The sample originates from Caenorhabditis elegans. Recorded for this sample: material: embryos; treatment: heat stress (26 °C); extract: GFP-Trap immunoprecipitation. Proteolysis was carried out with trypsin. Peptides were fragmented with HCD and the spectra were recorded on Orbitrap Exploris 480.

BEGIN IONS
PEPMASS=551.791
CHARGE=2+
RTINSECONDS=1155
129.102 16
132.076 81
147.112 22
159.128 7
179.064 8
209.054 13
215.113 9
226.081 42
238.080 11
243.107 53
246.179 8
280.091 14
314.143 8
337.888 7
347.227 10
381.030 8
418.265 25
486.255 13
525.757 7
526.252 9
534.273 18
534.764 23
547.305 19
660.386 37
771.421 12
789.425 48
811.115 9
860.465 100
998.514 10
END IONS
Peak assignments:
147.112,y1
246.179,y2
347.227,y3
418.265,y4
547.305,y5
660.386,y6
789.425,y7
860.465,y8
243.107,b2
314.143,b3
129.102,y1-H2O
771.421,y7-H2O
486.255,y9-NH3^2
226.081,b2-NH3
215.113,a2
Candidate peptides:
* NQAEIEATVK | secure
Elemental formula: C46H79N13O18 | Bonds covered: 8 of 9 | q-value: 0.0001 | From protein: Mitotic chromosome and X-chromosome-associated protein mix-1 (mix-1, Q09591) | Neutral mass: 1101.567 Da | Stretches of unproven order: N1-Q2